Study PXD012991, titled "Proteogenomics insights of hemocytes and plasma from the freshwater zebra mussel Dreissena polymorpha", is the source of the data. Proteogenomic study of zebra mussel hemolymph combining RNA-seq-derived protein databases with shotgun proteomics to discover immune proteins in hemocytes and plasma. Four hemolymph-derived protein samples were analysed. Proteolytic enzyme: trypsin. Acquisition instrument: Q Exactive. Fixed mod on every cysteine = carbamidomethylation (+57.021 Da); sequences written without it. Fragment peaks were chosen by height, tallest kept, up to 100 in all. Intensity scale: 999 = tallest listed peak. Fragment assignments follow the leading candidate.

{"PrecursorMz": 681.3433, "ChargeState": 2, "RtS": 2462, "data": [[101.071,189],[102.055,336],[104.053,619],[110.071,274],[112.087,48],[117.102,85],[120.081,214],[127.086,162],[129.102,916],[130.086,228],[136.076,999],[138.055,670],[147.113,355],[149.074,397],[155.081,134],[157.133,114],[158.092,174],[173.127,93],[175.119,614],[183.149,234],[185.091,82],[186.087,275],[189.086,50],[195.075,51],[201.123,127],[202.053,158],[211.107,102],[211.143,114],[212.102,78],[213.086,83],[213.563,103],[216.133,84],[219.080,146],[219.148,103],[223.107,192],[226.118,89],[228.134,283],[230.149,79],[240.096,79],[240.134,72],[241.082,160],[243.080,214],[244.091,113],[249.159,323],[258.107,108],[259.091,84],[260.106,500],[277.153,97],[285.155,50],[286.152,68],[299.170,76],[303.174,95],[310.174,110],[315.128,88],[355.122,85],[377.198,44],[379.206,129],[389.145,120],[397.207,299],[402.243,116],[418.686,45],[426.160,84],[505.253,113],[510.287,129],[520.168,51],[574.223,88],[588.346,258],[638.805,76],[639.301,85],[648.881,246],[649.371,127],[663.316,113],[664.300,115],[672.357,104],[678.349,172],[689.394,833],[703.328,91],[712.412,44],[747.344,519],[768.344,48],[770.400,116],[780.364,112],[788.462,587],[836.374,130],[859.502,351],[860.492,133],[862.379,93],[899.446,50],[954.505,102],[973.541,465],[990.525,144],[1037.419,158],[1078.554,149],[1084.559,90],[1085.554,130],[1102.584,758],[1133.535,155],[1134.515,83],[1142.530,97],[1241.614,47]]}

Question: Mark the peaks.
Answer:
y1	175.12
y2	303.17
y3	402.24
y5	588.35
y6	689.39
y7	788.46
y8	859.50
y9	973.54
y10	1102.58
b2	260.11
b3	389.15
b5	574.22
y1-NH3	158.09
y2-NH3	286.15
y10-NH3	1085.55
b2-NH3	243.08
int. NAV	285.16
int. ENA	315.13
imm(Q)	101.07
imm(E)	102.06
imm(M)	104.05
imm(R-NH3)	112.09

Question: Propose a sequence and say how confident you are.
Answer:
#1 MQENAVTSVVQR - firm, 99%

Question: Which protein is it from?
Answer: Sorting nexin (DPMN_010433, A0A9D4RZ85), residues 508 to 519.

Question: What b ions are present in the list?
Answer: b2, b3 and b5.

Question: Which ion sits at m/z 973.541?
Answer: That peak, m/z 973.541, is y9: the last 9 residues (NAVTSVVQR), charge 1+.

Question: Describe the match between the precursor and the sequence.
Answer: The error is -3.6 ppm, given a calculated m/z of 681.3457.